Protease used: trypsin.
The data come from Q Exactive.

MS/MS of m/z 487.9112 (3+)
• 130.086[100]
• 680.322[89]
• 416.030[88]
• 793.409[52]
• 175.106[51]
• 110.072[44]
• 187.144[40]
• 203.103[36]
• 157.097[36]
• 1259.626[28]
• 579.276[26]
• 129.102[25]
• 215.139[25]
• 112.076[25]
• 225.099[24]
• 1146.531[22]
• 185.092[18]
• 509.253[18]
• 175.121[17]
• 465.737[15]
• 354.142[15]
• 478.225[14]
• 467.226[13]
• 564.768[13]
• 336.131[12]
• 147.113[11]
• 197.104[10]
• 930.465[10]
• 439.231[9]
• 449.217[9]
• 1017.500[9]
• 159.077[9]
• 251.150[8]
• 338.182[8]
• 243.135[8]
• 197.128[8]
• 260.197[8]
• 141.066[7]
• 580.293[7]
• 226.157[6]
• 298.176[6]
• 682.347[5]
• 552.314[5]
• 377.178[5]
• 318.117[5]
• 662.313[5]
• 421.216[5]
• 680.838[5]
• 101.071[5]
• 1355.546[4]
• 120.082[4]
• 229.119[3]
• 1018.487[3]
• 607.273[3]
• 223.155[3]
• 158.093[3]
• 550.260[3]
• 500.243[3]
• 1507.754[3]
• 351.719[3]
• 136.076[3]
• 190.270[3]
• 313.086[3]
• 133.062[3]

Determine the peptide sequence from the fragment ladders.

Charge 3+ and m/z 487.9112 put the neutral mass of the precursor at 1460.712 Da.

y series (read from the C-terminus; start 19.018, water plus a proton):
y1 175.121: +156.103 = R
y3 377.178: +202.057 = a gap, perhaps D + S
y4 478.225: +101.047 = T
y5 579.276: +101.051 = T
y6 680.322: +101.046 = T
y7 793.409: +113.087 = L/I
y8 930.465: +137.056 = H
y9 1017.500: +87.035 = S
y10 1146.531: +129.031 = E
y11 1259.626: +113.095 = L/I
From the final y ion to the full peptide (MH+): 202.09 = a gap, perhaps A + M, or C + V, or T + T

Result: <202.09>LESHLTTT<202.057>R, incomplete where a mass is shown. L is written for L/I.

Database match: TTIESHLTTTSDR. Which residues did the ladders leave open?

Gap 202.09 -> TT (202.095)
Gap 202.057 -> SD (202.059)
Whole peptide: calculated 1460.711 Da, measured 1460.712.

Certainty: 0.99
Annotation:
* 680.322 = y6
* 793.409 = y7
* 175.106 = a2
* 110.072 = imm H
* 187.144 = TI-CO internal
* 203.103 = b2
* 1259.626 = y11
* 579.276 = y5
* 215.139 = TI internal
* 225.099 = SH internal
* 1146.531 = y10
* 185.092 = b2-H2O
* 509.253 = y9^2
* 175.121 = y1
* 465.737 = y8^2
* 354.142 = ESH internal
* 478.225 = y4
* 467.226 = IESH internal
* 564.768 = y10-H2O^2
* 336.131 = ESH-H2O internal
* 197.104 = SH-CO internal
* 930.465 = y8
* 439.231 = SHLT internal
* 1017.500 = y9
* 251.150 = HL internal
* 338.182 = SHL internal
* 243.135 = IE internal
* 197.128 = TI-H2O internal
* 298.176 = b3-H2O
* 377.178 = y3
* 662.313 = y6-H2O
* 680.838 = y12^2
* 223.155 = HL-CO internal
* 158.093 = y1-NH3
* 500.243 = y9-H2O^2